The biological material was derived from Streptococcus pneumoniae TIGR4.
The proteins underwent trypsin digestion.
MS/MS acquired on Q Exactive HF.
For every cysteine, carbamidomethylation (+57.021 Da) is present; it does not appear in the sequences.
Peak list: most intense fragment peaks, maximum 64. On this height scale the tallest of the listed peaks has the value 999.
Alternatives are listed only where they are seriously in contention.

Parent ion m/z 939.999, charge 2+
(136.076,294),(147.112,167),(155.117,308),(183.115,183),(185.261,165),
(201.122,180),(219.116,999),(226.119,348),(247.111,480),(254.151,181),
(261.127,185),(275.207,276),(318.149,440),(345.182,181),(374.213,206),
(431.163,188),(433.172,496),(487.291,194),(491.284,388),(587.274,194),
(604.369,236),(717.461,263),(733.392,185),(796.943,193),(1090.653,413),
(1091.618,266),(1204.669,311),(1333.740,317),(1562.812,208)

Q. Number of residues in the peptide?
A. A total of 16 residues.

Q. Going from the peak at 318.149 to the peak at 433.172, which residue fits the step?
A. Observed difference: 115.023. Matching residue: aspartate (D). Residue mass: 115.027.

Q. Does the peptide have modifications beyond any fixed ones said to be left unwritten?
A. Yes (oxidation on M1).

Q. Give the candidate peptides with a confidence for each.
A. M(+15.99)VADLENPYILITDKK
ID confidence: 99%

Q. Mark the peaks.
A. {"y1": 147.112, "y2": 275.207, "y4": 491.284, "y5": 604.369, "y9": 1090.653, "y11": 1333.740, "b2": 247.111, "b3": 318.149, "b4": 433.172, "b3-64": 254.151, "a2": 219.116, "int PYIL": 487.291, "imm(Y)": 136.076}

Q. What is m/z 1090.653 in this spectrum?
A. At m/z 1090.653 the ion is y9, which denotes the last 9 residues (PYILITDKK), charge 1+.